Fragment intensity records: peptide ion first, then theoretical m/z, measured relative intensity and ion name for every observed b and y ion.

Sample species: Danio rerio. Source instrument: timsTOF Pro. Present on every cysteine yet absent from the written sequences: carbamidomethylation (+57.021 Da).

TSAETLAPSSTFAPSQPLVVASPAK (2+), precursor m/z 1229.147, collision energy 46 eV
[
> 315.203 [47] "y3"
> 389.167 [38] "b4"
> 402.235 [26] "y4"
> 473.272 [23] "y5"
> 490.214 [29] "b5"
> 572.340 [59] "y6"
> 603.298 [67] "b6"
> 671.409 [43] "y7"
> 674.336 [100] "b7"
> 771.388 [11] "b8"
> 858.420 [10] "b9"
> 881.545 [21] "y9"
> 945.452 [20] "b10"
> 1009.604 [10] "y10"
> 1046.500 [53] "b11"
> 1193.568 [12] "b12"
> 1193.689 [24] "y12"
> 1264.726 [10] "y13"
> 1361.658 [10] "b14"
]

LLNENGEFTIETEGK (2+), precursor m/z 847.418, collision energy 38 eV
[
> 227.175 [42] "b2"
> 333.177 [82] "y3"
> 341.218 [89] "b3"
> 434.225 [67] "y4"
> 470.261 [55] "b4"
> 563.267 [100] "y5"
> 584.304 [44] "b5"
> 641.325 [21] "b6"
> 676.351 [45] "y6"
> 770.368 [27] "b7"
> 777.399 [27] "y7"
> 917.436 [9] "b8"
> 924.467 [50] "y8"
> 1018.484 [19] "b9"
> 1053.510 [27] "y9"
> 1110.531 [44] "y10"
> 1131.568 [8] "b10"
> 1224.574 [14] "y11"
> 1260.611 [19] "b11"
> 1361.658 [11] "b12"
]

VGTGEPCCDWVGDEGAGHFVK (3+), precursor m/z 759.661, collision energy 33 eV
[
> 246.181 [11] "y2"
> 258.145 [27] "b3"
> 315.166 [45] "b4"
> 329.687 [61] "y6(2+)"
> 393.250 [83] "y3"
> 422.719 [49] "y8(2+)"
> 444.209 [36] "b5"
> 480.233 [10] "y9(2+)"
> 508.743 [37] "y10(2+)"
> 530.309 [21] "y4"
> 558.278 [40] "y11(2+)"
> 587.330 [40] "y5"
> 651.317 [39] "y12(2+)"
> 658.367 [26] "y6"
> 701.292 [23] "b7"
> 715.389 [100] "y7"
> 844.431 [36] "y8"
> 868.861 [51] "y15(2+)"
> 917.388 [9] "y16(2+)"
> 959.458 [61] "y9"
> 976.350 [33] "b9"
> 981.909 [66] "y17(2+)"
> 1010.420 [39] "y18(2+)"
> 1016.480 [11] "y10"
> 1089.454 [34] "y20(2+)"
> 1162.429 [26] "b10"
]

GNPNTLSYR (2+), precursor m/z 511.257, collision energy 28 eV
[
> 338.182 [41] "y2"
> 425.214 [68] "y3"
> 484.215 [19] "b5"
> 538.298 [38] "y4"
> 597.299 [38] "b6"
> 639.346 [44] "y5"
> 753.389 [100] "y6"
> 850.442 [70] "y7"
]

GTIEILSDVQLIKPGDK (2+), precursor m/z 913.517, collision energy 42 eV
[
> 401.203 [80] "b4"
> 416.214 [80] "y4"
> 514.287 [98] "b5"
> 544.309 [18] "y5"
> 627.371 [100] "b6"
> 657.393 [22] "y6"
> 898.536 [18] "y8"
> 928.499 [20] "b9"
> 1056.557 [50] "b10"
> 1169.641 [18] "b11"
> 1199.663 [86] "y11"
> 1312.747 [20] "y12"
]

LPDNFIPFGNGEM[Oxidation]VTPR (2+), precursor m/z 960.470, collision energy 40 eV
[
> 472.288 [49] "y4"
> 587.282 [73] "b5"
> 619.323 [100] "y5"
> 700.366 [75] "b6"
> 805.387 [86] "y7"
> 919.430 [78] "y8"
> 944.488 [49] "b8"
> 976.452 [82] "y9"
> 1123.520 [53] "y10"
> 1220.573 [22] "y11"
]

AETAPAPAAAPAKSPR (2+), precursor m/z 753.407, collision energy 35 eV
[
> 201.087 [79] "b2"
> 302.135 [98] "b3"
> 359.204 [52] "y3"
> 373.172 [75] "b4"
> 470.225 [68] "b5"
> 487.299 [17] "y4"
> 541.262 [100] "b6"
> 558.336 [75] "y5"
> 638.314 [24] "b7"
> 655.389 [62] "y6"
> 709.352 [32] "b8"
> 726.426 [38] "y7"
> 780.389 [40] "b9"
> 797.463 [40] "y8"
> 851.426 [33] "b10"
> 868.500 [14] "y9"
> 965.553 [70] "y10"
> 1036.590 [73] "y11"
> 1133.643 [65] "y12"
]

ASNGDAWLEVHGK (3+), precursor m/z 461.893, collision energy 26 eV
[
> 330.141 [30] "b4"
> 341.193 [76] "y3"
> 341.698 [72] "y6(2+)"
> 434.737 [50] "y7(2+)"
> 440.262 [10] "y4"
> 445.168 [34] "b5"
> 516.205 [36] "b6"
> 556.280 [42] "y10(2+)"
> 569.304 [85] "y5"
> 682.388 [100] "y6"
> 868.468 [13] "y7"
> 939.505 [38] "y8"
> 1054.532 [62] "y9"
> 1111.553 [13] "y10"
]

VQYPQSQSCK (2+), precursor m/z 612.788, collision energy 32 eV
[
> 228.134 [98] "b2"
> 391.198 [100] "b3"
> 394.175 [46] "y3"
> 522.234 [34] "y4"
> 609.266 [20] "y5"
> 616.309 [18] "b5"
> 737.325 [61] "y6"
> 831.400 [36] "b7"
> 834.377 [91] "y7"
> 997.441 [38] "y8"
]

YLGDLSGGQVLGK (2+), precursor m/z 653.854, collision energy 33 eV
[
> 277.155 [71] "b2"
> 317.218 [73] "y3"
> 334.176 [50] "b3"
> 449.203 [60] "b4"
> 562.287 [40] "b5"
> 601.367 [74] "y6"
> 649.319 [29] "b6"
> 658.388 [100] "y7"
> 745.420 [15] "y8"
> 858.504 [61] "y9"
> 891.421 [40] "b9"
> 973.531 [66] "y10"
> 990.489 [15] "b10"
> 1030.553 [84] "y11"
> 1143.637 [16] "y12"
]

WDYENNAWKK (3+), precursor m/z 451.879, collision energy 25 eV
[
> 275.208 [38] "y2"
> 302.114 [43] "b2"
> 445.230 [43] "y7(2+)"
> 461.287 [9] "y3"
> 465.177 [43] "b3"
> 526.762 [100] "y8(2+)"
> 532.324 [45] "y4"
> 584.275 [59] "y9(2+)"
> 594.219 [9] "b4"
> 646.367 [24] "y5"
> 708.262 [10] "b5"
> 760.410 [45] "y6"
> 889.453 [21] "y7"
]

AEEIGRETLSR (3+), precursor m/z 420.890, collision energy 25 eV
[
> 262.151 [12] "y2"
> 330.130 [14] "b3"
> 375.235 [12] "y3"
> 381.217 [12] "y6(2+)"
> 409.728 [48] "y7(2+)"
> 466.270 [73] "y8(2+)"
> 476.283 [12] "y4"
> 500.259 [10] "b9(2+)"
> 530.791 [100] "y9(2+)"
> 595.312 [40] "y10(2+)"
> 605.325 [13] "y5"
> 656.336 [13] "b6"
> 818.448 [4] "y7"
]

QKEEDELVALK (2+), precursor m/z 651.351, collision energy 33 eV
[
> 260.197 [70] "y2"
> 331.234 [100] "y3"
> 386.203 [19] "b3"
> 430.302 [52] "y4"
> 515.246 [42] "b4"
> 543.386 [69] "y5"
> 630.273 [20] "b5"
> 672.429 [81] "y6"
> 759.316 [34] "b6"
> 787.456 [35] "y7"
> 872.400 [18] "b7"
> 916.499 [36] "y8"
> 971.468 [33] "b8"
> 1042.505 [9] "b9"
> 1045.541 [25] "y9"
> 1173.636 [10] "y10"
]

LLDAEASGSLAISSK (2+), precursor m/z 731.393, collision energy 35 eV
[
> 321.177 [60] "y3"
> 342.202 [25] "b3"
> 413.239 [95] "b4"
> 434.261 [61] "y4"
> 505.298 [79] "y5"
> 542.282 [98] "b5"
> 613.319 [31] "b6"
> 618.382 [15] "y6"
> 700.351 [28] "b7"
> 705.414 [42] "y7"
> 757.373 [28] "b8"
> 762.436 [72] "y8"
> 844.405 [40] "b9"
> 849.468 [65] "y9"
> 920.505 [80] "y10"
> 957.489 [54] "b10"
> 1028.526 [35] "b11"
> 1049.547 [66] "y11"
> 1120.584 [100] "y12"
> 1141.610 [35] "b12"
> 1235.611 [71] "y13"
]